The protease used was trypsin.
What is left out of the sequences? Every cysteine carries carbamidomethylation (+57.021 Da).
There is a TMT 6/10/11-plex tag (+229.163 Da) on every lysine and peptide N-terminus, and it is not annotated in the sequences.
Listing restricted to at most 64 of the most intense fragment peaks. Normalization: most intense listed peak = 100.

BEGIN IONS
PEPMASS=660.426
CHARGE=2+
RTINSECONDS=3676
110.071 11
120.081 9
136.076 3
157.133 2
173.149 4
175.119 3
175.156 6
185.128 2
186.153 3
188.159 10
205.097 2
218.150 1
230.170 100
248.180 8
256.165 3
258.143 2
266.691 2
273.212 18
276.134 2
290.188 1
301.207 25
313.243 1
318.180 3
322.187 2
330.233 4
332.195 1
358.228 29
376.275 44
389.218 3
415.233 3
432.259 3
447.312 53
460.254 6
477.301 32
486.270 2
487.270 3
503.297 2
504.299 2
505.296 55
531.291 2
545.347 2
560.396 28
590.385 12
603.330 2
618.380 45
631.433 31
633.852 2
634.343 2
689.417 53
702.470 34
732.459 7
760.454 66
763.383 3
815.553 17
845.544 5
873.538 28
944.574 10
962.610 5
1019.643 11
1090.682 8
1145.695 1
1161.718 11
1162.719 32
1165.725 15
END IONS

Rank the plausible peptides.
AGFLAAIAK, 99%

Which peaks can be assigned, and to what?
120.081 = immonium F, 157.133 = int(LA-CO), 185.128 = int(LA), 205.097 = int(GF), 230.170 = cleaved tag, 256.165 = int(LAA), 273.212 = a1, 301.207 = b1, 318.180 = int(GFL), 330.233 = a2, 332.195 = int(FLA), 358.228 = b2, 376.275 = y1, 389.218 = int(GFLA), 447.312 = y2, 477.301 = a3, 505.296 = b3, 560.396 = y3, 590.385 = a4, 618.380 = b4, 631.433 = y4, 689.417 = b5, 702.470 = y5, 732.459 = a6, 760.454 = b6, 815.553 = y6, 845.544 = a7, 873.538 = b7, 944.574 = b8, 1019.643 = y8

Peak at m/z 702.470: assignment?
Ion: y5. m/z: 702.470. Corresponds to the last 5 residues (AAIAK), charge 1+.